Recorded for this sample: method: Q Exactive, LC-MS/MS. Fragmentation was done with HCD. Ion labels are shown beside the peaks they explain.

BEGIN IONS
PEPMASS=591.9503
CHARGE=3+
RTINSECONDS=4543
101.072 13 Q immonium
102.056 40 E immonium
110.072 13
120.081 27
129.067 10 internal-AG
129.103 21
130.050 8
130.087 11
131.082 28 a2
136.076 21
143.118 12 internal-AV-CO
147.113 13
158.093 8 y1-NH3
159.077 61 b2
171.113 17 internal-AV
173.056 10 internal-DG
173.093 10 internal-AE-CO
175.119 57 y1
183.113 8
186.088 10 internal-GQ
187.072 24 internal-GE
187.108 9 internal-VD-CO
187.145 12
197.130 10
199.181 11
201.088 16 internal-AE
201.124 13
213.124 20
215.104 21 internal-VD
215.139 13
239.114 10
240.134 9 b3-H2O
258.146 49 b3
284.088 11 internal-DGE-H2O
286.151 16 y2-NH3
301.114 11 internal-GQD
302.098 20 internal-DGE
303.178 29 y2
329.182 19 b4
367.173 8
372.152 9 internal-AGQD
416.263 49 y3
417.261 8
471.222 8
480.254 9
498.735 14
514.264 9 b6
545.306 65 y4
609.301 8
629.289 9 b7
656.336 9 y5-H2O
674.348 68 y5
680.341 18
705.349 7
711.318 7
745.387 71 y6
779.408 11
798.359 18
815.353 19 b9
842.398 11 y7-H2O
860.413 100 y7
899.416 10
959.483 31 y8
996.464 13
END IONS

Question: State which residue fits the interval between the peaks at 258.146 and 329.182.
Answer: Between the peaks lies a gap of 71.036, matching alanine (A), for which the residue mass is 71.037.

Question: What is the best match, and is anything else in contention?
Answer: SAVAGQDGEVDAEELQR
Chance of being right: 99%